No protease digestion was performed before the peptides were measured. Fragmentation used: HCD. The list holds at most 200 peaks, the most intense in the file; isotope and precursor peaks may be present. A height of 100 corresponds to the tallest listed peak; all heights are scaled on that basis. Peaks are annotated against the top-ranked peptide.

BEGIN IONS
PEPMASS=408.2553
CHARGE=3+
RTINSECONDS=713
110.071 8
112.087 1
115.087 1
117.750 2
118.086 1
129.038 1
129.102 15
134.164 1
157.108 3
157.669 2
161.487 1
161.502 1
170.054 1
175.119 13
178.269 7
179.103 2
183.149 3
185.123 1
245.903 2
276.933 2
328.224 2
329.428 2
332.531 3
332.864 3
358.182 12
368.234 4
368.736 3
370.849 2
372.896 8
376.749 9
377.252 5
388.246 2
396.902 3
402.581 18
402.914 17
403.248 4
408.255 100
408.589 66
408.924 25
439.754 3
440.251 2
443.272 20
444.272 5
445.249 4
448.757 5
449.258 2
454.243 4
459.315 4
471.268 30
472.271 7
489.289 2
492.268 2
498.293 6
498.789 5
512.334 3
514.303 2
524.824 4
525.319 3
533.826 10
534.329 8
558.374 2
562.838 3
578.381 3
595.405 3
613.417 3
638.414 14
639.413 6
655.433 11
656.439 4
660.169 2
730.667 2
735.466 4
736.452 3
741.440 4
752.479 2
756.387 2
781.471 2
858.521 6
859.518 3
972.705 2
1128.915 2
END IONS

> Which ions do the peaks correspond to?
112.087 R-17 immonium, 157.108 y1-18, 175.119 y1, 328.224 y5(2+), 358.182 b4, 368.234 y6-17(2+), 368.736 y6-17(2+) M+1, 376.749 y6(2+), 377.252 y6(2+) M+1, 402.581 precursor-17(3+), 402.914 precursor-17(3+) M+1, 403.248 precursor-17(3+) M+2, 408.255 precursor(3+), 408.589 precursor(3+) M+1, 408.924 precursor(3+) M+2, 443.272 a5, 444.272 a5 M+1, 454.243 b5-17, 459.315 y3, 471.268 b5, 472.271 b5 M+1, 524.824 b10(2+), 533.826 y10(2+), 534.329 y10(2+) M+1, 558.374 y4, 578.381 int PPVKR, 638.414 y5-17, 639.413 y5-17 M+1, 655.433 y5, 656.439 y5 M+1, 735.466 y6-17, 752.479 y6

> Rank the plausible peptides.
RGGSLPPVKRR
Posterior probability: 0.99